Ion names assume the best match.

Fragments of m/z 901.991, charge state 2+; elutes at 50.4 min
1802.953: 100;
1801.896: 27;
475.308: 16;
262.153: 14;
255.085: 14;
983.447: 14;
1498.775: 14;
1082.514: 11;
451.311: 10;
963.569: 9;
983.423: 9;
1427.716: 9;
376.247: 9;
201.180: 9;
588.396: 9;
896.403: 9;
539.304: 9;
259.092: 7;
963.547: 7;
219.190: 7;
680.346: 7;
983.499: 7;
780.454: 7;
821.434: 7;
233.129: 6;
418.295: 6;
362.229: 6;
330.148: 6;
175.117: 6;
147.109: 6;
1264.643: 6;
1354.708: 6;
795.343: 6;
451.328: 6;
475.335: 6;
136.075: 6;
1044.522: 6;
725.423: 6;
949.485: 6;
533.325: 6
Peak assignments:
y(1) +R	175.117
y(8)	963.547
y(11) +SVD	1264.643
y(12) +Y	1427.716
b(1) +(+304.21)-A	376.247
b(2) +Y	539.304
b(4) +SV	725.423
b(7) +DFG	1044.522
b(11)-NH3	1498.775
parent	1802.953
imm(Y)	136.075
Ranked matches:
  (+304.21)-AYSVDFGPFNILR	0.99
Mods: an iTRAQ 8-plex tag on the N-terminus | Formula: C78[13C]7H127N20[15N]O22 | Order not fixed by the main ion series: S3-V4, F6-G7, P8-L12

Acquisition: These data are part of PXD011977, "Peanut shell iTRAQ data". Sample: Arachis hypogaea. Conditions of this sample: run type: fraction series; material: shell; extract: high-pH reversed-phase peptide fraction; itraq channels: mixed treatment conditions. The digestion used trypsin. Note that the instrument was TripleTOF 5600.